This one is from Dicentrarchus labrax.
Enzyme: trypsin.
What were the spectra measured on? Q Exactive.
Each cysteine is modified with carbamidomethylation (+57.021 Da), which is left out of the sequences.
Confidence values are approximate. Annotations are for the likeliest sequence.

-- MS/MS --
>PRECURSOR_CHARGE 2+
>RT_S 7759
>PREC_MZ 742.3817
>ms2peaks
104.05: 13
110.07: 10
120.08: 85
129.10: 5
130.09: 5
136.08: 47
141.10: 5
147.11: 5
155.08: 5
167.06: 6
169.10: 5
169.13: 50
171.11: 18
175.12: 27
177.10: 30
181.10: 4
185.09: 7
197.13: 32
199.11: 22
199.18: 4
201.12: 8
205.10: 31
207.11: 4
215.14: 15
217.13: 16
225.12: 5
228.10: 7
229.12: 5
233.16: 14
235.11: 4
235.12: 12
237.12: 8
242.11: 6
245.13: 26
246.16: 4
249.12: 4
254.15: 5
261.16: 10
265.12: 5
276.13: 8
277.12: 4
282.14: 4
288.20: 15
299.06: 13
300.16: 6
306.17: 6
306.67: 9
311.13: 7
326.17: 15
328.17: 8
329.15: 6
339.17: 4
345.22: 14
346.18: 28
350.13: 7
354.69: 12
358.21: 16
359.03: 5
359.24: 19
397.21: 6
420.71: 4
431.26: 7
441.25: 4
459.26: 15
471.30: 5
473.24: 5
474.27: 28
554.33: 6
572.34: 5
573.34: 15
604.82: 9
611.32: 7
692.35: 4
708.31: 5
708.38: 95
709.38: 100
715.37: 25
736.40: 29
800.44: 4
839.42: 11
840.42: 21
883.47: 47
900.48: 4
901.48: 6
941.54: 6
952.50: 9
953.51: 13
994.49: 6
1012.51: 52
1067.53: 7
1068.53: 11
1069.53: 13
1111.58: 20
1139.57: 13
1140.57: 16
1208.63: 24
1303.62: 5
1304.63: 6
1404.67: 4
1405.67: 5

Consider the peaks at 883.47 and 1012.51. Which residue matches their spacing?
For a gap of 129.04, the match is glutamate (E), with residue mass 129.04.

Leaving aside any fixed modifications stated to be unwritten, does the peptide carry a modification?
No.

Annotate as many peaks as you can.
175.12 = y1, 288.20 = y2, 345.22 = y3, 474.27 = y4, 573.34 = y5, 736.40 = y6, 883.47 = y7, 1012.51 = y8, 1111.58 = y9, 1208.63 = y10, 604.82 = y10^2, 205.10 = b2, 276.13 = b3, 994.49 = y8-H2O, 177.10 = a2, 282.14 = internal EGL-H2O, 300.16 = internal EGL, 326.17 = internal PVE, 397.21 = internal APVE, 473.24 = internal PVEF, 120.08 = F immonium, 136.08 = Y immonium

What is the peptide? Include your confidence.
GFAPVEFYVEGLR
P(correct): 0.99